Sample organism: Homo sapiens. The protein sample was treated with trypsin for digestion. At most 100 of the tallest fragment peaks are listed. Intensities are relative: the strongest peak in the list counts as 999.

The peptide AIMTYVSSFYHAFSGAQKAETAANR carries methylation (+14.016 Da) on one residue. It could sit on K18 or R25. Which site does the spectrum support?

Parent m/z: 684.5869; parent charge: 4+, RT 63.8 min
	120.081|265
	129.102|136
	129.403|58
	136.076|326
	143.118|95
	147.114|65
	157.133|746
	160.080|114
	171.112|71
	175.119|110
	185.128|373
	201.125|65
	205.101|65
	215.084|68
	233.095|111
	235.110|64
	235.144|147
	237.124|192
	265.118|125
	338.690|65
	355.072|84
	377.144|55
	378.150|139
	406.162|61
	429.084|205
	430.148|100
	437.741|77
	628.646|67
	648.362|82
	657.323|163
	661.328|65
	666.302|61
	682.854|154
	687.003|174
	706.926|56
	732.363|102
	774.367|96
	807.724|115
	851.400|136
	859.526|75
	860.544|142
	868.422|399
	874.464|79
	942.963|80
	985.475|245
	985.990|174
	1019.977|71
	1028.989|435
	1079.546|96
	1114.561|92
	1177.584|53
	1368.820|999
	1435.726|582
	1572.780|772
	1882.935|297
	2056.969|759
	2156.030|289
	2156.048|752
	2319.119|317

It sits on K18: AIMTYVSSFYHAFSGAQK[+14.0157]AETAANR. Localization to K18 is in line with y1 at 175.119 and y7 at 732.363; localization to R25 is not.

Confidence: 90%
Assignments:
  120.081 imm F
  136.076 imm Y
  157.133 a2
  175.119 y1
  185.128 b2
  205.101 int(MT-CO)
  215.084 int(MT-H2O)
  233.095 int(MT)
  237.124 int(TY-CO)
  265.118 int(TY)
  437.741 y8++
  657.323 y18+++
  661.328 y6
  682.854 y13++
  732.363 y7
  868.422 y16++
  874.464 y8
  985.475 y18++
  1019.977 y19-H2O++
  1028.989 y19++
  1435.726 y14
  1572.780 y15
  1882.935 y17
  2056.969 y19
  2156.048 y20
  2319.119 y21